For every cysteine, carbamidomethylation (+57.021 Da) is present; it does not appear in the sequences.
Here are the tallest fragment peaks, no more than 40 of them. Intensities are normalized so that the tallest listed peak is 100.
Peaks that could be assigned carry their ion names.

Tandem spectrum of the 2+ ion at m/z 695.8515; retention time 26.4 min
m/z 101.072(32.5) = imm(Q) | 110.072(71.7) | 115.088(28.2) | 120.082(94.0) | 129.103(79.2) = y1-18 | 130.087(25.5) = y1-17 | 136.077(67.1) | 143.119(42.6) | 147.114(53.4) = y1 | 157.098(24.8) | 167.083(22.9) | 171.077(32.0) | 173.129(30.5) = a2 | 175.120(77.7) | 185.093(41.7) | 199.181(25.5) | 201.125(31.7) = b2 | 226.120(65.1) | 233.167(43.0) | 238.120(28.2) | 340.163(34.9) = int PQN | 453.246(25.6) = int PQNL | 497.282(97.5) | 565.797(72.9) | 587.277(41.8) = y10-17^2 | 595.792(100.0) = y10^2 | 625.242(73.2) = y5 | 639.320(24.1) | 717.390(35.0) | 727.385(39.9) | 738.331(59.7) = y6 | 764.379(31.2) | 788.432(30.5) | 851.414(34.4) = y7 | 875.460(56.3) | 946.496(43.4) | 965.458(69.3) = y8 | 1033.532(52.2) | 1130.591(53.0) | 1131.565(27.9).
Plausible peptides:
1. LSPQNLISCCAK, probability 99%
PTMs: only the fixed ones
Chemical formula: C57H99N17O19S2
Monoisotopic mass: 1389.6745 Da
Intensity explained: 36%
Backbone bonds with an ion: 6 of 11
Protein: Tubulointerstitial nephritis antigen (TINAG, Q9UJW2)
Position in protein: 268-279
Measured neutral mass: 1389.688 Da
Cleavage: one end was not made by the enzyme
Order not fixed by the main ion series: L1-S2, P3-Q4, S8-A11

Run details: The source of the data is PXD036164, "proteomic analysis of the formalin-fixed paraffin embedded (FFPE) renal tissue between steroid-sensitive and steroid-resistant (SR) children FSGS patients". Source species: Homo sapiens. Recorded for this sample: material: kidney biopsy, formalin-fixed paraffin-embedded; clinical group: focal segmental glomerulosclerosis (children). Proteins were digested with trypsin. Instrument: Q Exactive HF (fragmentation by HCD).